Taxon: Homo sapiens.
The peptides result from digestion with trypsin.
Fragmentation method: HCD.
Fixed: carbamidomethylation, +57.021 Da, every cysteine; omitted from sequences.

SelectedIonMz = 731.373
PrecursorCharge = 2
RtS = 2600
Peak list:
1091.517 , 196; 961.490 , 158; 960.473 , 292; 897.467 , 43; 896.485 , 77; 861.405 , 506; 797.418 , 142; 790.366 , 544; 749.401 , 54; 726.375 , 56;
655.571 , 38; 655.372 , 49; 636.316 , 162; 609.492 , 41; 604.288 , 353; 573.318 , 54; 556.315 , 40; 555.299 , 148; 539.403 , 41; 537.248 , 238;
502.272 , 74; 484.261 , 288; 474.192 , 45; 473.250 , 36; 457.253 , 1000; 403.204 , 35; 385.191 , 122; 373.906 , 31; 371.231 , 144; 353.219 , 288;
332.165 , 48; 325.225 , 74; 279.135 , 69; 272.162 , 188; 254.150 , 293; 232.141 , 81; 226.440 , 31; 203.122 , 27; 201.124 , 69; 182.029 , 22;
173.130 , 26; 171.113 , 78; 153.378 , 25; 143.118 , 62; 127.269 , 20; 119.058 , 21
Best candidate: AVTVMVAWM(+15.99)PQGR
P(correct): 99%
Modifications: oxidation on M9 | Chemical formula: C64H104N18O17S2 | Share of listed intensity explained: 71% | Species: Homo sapiens | Residues whose order the peaks leave open: A1-V2, P10-Q11, G12-R13
Fragment matches: y4 = 457.253, y6 = 790.366, y7 = 861.405, y5 = 604.288, b3-H2O = 254.150, y8 = 960.473, b5-H2O = 484.261, b4-H2O = 353.219, y9 = 1091.517, b3 = 272.162, b4 = 371.231, y2 = 232.141, b2 = 171.113, b5 = 502.272, internal VT = 201.124, a2 = 143.118, y6-CH4SO = 726.375, internal TVM = 332.165, internal VT-CO = 173.130